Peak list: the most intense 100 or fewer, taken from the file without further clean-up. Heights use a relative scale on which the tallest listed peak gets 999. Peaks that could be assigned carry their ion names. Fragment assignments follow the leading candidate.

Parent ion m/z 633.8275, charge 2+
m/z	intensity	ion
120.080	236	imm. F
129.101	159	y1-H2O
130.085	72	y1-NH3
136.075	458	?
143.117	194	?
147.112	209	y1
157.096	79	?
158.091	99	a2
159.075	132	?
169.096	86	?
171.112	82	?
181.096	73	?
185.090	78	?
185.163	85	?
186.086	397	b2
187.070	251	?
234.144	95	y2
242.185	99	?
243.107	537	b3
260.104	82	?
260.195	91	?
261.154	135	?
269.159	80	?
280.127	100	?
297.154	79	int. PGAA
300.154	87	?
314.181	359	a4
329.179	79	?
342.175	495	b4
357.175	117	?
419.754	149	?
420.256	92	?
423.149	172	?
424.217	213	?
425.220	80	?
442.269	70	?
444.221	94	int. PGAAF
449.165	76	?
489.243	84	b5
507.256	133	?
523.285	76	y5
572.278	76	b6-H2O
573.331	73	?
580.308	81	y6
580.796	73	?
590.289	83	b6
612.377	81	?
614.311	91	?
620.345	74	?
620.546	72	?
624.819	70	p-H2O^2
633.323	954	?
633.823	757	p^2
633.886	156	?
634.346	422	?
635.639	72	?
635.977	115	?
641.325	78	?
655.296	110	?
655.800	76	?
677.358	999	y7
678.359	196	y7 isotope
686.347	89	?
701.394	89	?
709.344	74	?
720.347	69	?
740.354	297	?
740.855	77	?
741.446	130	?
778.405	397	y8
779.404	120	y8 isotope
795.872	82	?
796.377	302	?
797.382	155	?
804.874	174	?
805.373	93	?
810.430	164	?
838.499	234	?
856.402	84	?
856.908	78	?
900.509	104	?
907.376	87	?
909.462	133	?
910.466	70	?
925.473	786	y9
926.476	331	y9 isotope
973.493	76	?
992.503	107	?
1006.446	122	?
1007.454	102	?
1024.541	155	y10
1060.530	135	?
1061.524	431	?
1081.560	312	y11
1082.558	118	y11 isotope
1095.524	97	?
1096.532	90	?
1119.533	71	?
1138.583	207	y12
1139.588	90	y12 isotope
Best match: (+57.02)-AGGVFTPGAAFSK, very likely, 90%
Modifications: carbamidomethylation on the N-terminus; Mass error: +0.0 ppm; Cleavages seen: 10 of 12; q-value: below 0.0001; Protein's organism: Homo sapiens; Measured neutral mass: 1265.640 Da; Residues whose order the peaks leave open: A9-F11

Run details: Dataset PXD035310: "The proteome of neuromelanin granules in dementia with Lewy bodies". Source organism: Homo sapiens. Protease for the digest: trypsin. The measurements used Orbitrap Fusion Lumos as the mass spectrometer and HCD for fragmentation.